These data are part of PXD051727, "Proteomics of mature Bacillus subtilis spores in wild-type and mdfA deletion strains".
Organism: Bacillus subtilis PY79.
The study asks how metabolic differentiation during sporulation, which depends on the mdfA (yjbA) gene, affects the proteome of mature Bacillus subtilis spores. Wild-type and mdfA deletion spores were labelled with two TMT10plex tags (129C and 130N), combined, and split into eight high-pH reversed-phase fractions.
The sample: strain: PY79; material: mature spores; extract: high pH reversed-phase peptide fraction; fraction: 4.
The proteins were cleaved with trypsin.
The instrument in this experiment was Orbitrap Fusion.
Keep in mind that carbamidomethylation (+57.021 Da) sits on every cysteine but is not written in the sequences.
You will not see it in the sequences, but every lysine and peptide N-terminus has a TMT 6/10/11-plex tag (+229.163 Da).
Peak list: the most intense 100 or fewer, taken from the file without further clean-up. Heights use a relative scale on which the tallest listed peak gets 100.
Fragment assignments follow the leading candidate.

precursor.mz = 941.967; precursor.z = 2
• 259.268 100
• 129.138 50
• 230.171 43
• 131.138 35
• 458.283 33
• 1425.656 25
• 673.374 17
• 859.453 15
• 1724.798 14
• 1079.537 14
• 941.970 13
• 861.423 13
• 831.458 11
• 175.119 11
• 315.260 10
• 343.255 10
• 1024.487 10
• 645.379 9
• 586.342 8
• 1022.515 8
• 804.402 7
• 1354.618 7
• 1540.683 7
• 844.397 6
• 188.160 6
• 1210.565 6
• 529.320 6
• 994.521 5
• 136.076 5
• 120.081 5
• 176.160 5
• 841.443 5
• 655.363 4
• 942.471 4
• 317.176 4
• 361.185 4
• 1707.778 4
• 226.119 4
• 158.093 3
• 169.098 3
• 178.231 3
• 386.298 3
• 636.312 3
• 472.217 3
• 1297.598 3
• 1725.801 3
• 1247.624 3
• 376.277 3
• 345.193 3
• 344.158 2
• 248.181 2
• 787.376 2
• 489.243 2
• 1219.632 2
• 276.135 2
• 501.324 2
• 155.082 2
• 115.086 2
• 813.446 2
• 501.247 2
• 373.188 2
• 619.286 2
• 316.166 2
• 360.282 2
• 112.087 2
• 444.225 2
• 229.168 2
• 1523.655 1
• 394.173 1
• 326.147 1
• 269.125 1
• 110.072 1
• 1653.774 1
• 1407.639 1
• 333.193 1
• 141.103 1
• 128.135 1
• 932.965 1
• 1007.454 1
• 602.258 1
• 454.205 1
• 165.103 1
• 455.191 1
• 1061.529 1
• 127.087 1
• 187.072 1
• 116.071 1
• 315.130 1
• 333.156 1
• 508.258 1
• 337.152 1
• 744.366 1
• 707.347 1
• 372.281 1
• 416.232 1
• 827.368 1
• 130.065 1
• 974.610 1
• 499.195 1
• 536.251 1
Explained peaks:
  129.138 reporter
  230.171 tag ion
  131.138 reporter
  458.283 b2+
  1425.656 y13+
  673.374 b5+
  859.453 b6+
  1079.537 b8+
  941.970 p++
  861.423 y8+
  831.458 a6+
  175.119 y1+
  315.260 a1+
  343.255 b1+
  1024.487 y9+
  645.379 a5+
  586.342 b4+
  1022.515 b7+
  804.402 y7+
  1354.618 y12+
  1540.683 y14+
  844.397 y8-NH3+
  1210.565 y10+
  529.320 b3+
  994.521 a7+
  136.076 immonium Y
  120.081 immonium F
  841.443 b6-H2O+
  655.363 b5-H2O+
  942.471 p++ isotope
  361.185 y3+
  226.119 int(GPA)
  158.093 y1-NH3+
  169.098 int(PA)
  636.312 y5+
  472.217 y4-NH3+
  1297.598 y11+
  1247.624 b10+
  344.158 y3-NH3+
  787.376 y7-NH3+
  489.243 y4+
  1219.632 a10+
  276.135 int(FQ)
  501.324 a3+
  155.082 int(GP)
  501.247 int(PAFQG)
  373.188 int(GPAF)
  619.286 y5-NH3+
  316.166 int(PAF)
  112.087 immonium R-NH3
  444.225 int(PAFQ)
  1523.655 y14-NH3+
  1407.639 y13-H2O+
  141.103 int(PA-CO)
  128.135 reporter
  932.965 p-H2O++
  1007.454 y9-NH3+
  1061.529 b8-H2O+
  127.087 int(GP-CO)
  187.072 int(DA)
  315.130 int(QGE)
  333.156 int(FQG)
  707.347 y6+
Proposed sequence: LDAGSWYGPAFQGER (near certain, 99%)
Mods: only the fixed ones
Molecular formula: C83[13C]4H124N21[15N]O25
Calculated mass: 1881.9213 Da
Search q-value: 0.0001
Taxon: Bacillus subtilis
Order not fixed by the main ion series: G13-E14